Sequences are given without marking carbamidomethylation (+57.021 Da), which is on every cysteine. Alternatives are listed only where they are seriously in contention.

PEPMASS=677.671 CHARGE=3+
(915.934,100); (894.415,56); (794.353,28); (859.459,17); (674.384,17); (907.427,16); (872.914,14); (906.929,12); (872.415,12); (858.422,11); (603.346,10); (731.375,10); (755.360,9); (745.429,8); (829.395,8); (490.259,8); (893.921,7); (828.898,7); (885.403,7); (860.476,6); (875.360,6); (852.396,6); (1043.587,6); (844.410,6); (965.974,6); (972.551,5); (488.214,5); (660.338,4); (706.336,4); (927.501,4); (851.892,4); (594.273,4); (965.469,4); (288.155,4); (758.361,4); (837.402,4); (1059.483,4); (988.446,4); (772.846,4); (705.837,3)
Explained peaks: y4 at 490.259 | y5 at 603.346 | y6 at 674.384 | y7 at 745.429 | y8 at 859.459 | b8 at 875.360 | y9 at 972.551 | b9 at 988.446 | y10 at 1043.587 | b10 at 1059.483
Rank 1: DLADQSNMLALNAAIESVR
Match confidence: 0.90
Modified residues: none
Formula: C84H143N25O31S
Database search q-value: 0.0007

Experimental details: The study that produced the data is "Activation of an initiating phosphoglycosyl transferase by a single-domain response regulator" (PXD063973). Organism: Myxococcus xanthus DK 1622. Recorded for this sample: strain: DK1622 background; material: cells. The proteins were cleaved with trypsin. MS instrument: Orbitrap Exploris 480 | fragmentation: HCD.